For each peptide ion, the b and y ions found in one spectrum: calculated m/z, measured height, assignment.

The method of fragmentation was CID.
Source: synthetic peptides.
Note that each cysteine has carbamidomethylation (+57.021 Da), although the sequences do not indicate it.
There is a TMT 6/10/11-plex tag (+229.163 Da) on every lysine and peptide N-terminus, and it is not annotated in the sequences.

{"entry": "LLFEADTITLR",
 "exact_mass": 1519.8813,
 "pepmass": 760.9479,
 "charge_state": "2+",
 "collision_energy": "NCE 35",
 "mzs": [288.203, 343.254, 359.708, 389.251, 456.338, 502.335, 603.382, 718.409, 732.449, 789.446, 803.486, 918.489, 1019.561, 1065.557, 1132.645, 1178.642, 1233.693, 1346.777],
 "intensities": [8, 16, 1, 2, 14, 2, 100, 37, 45, 12, 9, 81, 4, 16, 4, 15, 6, 7],
 "assignment": ["y2", "b1", "y6 2+", "y3", "b2", "y4", "y5", "y6", "b4", "y7", "b5", "y8", "b7", "y9", "b8", "y10", "b9", "b10"]}

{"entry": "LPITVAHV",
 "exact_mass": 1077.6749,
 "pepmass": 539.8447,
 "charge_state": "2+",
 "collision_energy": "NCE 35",
 "mzs": [255.145, 326.182, 343.254, 368.721, 425.251, 440.307, 481.305, 526.298, 553.391, 639.382, 654.439, 736.435, 753.507, 824.544],
 "intensities": [25, 9, 20, 15, 20, 28, 100, 7, 2, 1, 9, 19, 18, 90],
 "assignment": ["y2", "y3", "b1", "y7 2+", "y4", "b2", "b7 2+", "y5", "b3", "y6", "b4", "y7", "b5", "b6"]}

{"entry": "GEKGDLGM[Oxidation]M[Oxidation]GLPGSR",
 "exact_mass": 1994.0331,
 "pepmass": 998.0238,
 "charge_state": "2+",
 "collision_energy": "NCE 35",
 "mzs": [416.234, 945.541, 1050.507, 1579.822],
 "intensities": [12, 100, 38, 12],
 "assignment": ["b2", "b5", "y10", "b11"]}